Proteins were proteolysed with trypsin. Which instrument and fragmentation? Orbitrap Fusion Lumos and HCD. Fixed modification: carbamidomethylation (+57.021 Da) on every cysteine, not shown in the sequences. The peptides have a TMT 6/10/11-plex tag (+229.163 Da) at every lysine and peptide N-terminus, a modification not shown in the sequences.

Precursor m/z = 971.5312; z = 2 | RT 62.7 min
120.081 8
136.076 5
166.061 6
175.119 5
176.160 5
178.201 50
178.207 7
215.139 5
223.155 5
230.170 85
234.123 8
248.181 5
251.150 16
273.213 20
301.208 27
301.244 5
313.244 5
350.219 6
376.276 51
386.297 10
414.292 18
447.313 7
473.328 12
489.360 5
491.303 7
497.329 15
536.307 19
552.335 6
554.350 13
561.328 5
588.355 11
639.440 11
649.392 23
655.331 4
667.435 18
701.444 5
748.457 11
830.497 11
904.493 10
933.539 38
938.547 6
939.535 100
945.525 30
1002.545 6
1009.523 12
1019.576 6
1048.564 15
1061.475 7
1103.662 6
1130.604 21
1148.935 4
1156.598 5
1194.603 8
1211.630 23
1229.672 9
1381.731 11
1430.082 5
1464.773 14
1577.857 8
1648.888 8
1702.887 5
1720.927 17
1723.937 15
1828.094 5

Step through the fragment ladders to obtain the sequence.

Charge 2+ and m/z 971.5312 put the neutral mass of the precursor at 1941.048 Da.

Take water plus a proton (19.018) as the start and read the y series from the C-terminus:
y1 376.276: +357.258 = K(+229.16)
y2 536.307: +160.031 = C(+57.02)
y3 649.392: +113.085 = L/I
y4 748.457: +99.065 = V
y6 933.539: +185.082 = a gap that may be A + N, or G + Q (this step gives no order)
y7 1048.564: +115.025 = a gap consistent with D
y8 1211.630: +163.066 = Y
y10 1381.731: +170.101 = a gap that may be A + V, or G + L/I (this step gives no order)
Delta (MH+ - last y): 560.32 = a stretch of undetermined residues

b fragments, read from the N-terminus, starting with one proton (1.007):
b1 301.208: +300.201 = A with the terminal +229.16
b2 414.292: +113.084 = L/I
b3 561.328: +147.036 = M(+15.99)
b(n) 1009.523: +448.195 = a stretch of undetermined residues
b(n) 1194.603: +185.080 = a gap that may be A + N, or G + Q (this step gives no order)

Reading, N- to C-terminus: ALM[Oxidation][170.101 Da]Y[115.025 Da][185.080 Da]VLCK (unresolved stretches are given as masses). I and L are not distinguished.

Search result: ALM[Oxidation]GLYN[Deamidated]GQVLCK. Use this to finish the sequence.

Gap 170.101 -> GL (170.106)
Gap 115.025 -> N[Deamidated] (115.027)
Gap 185.080 -> GQ (185.080)
Calculated mass 1941.047 Da; observed 1941.048 Da.

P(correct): 99%
Matched peaks: 939.54: prec-CH4SO++, 230.17: whole tag, 376.28: y1+, 933.54: y6+, 945.53: b7-CH4SO+, 301.21: b1+, 1211.63: y8+, 649.39: y3+, 1130.60: b9-CH4SO+, 273.21: a1+, 536.31: y2+, 414.29: b2+, 667.44: b5-CH4SO+, 497.33: b3-CH4SO+, 1048.56: y7+, 1464.77: y11-CH4SO+, 554.35: b4-CH4SO+, 1009.52: b7+, 1381.73: y10+, 830.50: b6-CH4SO+, 748.46: y4+, 386.30: a2+, 1229.67: b10-CH4SO+, 1577.86: y12-CH4SO+, 1194.60: b9+, 1002.55: b8-CH4SO+, 136.08: imm Y, 561.33: b3+